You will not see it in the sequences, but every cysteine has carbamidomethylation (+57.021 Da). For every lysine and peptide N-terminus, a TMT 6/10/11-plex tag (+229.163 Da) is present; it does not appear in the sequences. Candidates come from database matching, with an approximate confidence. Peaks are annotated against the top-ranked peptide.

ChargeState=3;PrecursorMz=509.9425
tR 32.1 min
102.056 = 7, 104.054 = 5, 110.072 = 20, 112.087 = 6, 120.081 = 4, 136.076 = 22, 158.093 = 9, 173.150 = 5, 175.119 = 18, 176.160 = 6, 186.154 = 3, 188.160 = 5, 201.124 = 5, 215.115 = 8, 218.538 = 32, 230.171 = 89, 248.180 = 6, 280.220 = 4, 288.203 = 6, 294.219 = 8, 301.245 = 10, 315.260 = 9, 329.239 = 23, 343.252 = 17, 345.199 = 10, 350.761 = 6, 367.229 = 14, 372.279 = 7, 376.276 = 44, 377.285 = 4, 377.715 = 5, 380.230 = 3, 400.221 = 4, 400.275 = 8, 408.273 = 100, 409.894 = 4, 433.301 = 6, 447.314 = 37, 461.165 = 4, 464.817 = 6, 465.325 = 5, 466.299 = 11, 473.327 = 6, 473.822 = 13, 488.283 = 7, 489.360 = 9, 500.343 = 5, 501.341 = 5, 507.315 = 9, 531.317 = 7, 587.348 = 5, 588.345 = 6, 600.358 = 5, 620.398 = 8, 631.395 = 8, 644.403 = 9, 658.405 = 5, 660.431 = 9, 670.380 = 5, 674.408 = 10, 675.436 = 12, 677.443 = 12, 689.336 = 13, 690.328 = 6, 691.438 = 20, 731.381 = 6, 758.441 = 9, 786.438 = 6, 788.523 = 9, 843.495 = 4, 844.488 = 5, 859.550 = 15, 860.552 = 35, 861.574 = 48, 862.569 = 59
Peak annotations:
  376.276 y1 +K
  507.315 y2 +M
  670.380 y3 +Y
  400.221 y4++ +E
  343.252 b1 +L
  600.358 b3 +EQ
  315.260 a1
  102.056 E immonium
  104.054 M immonium
  136.076 Y immonium
  230.171 tag ion
Peptide matches:
1. LEQEEYMK - very likely, 90%
Modifications: only the fixed ones | Molecular formula: C62[13C]8H112N12[15N]2O21S | Intensity explained: 22% | Measured neutral mass: 1526.806 Da

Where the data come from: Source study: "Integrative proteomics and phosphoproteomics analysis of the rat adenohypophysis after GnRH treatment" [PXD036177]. The sample was prepared from Rattus norvegicus. Sample conditions: material: adenohypophysis; multiplexed conditions: negative control and GnRH (gonadorelin) treated. The proteins underwent trypsin digestion. For these measurements the instrument was Q Exactive HF and fragmentation was done by HCD.